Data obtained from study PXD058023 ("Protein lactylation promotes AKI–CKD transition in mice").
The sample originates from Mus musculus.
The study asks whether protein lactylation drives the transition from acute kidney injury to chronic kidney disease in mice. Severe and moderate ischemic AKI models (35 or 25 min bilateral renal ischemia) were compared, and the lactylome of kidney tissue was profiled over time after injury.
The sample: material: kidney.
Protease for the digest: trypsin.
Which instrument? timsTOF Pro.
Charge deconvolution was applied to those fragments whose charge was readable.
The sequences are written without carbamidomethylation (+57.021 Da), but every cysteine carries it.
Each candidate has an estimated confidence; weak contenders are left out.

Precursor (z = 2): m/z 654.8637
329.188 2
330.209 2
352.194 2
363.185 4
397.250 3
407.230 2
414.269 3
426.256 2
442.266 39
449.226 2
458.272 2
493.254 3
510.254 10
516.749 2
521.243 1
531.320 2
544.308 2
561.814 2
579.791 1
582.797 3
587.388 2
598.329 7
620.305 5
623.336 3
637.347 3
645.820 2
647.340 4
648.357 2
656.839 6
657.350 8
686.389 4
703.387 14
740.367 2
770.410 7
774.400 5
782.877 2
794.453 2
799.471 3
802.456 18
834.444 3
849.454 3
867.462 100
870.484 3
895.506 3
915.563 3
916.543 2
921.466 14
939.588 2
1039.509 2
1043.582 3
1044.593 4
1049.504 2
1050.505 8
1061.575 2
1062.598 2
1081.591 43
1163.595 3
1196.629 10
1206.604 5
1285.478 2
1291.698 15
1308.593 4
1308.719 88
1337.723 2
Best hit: LNK[hydroxyisobutyryl]PFLFDTK
Assignment confidence: strong
PTMs: hydroxyisobutyrylation on K3
Chemical formula: C63H97N13O17
Calculated mass: 1307.7125 Da
Precursor mass error: +0.2 ppm
Share of listed intensity explained: 62%
Cleavages seen: 8 of 9
Protein's organism: Mus musculus
Measured neutral mass: 1307.713 Da
Order not shown by the fragments: T9-K10
Ions assigned: {"y3": 363.185, "a3": 414.269, "b3": 442.266, "y4": 510.254, "y9++": 598.329, "int PFLFD": 620.305, "y5": 623.336, "b5": 686.389, "y6": 770.410, "b6": 799.471, "y7-H2O": 849.454, "y7": 867.462, "b8": 1061.575, "y8": 1081.591, "precursor": 1308.719}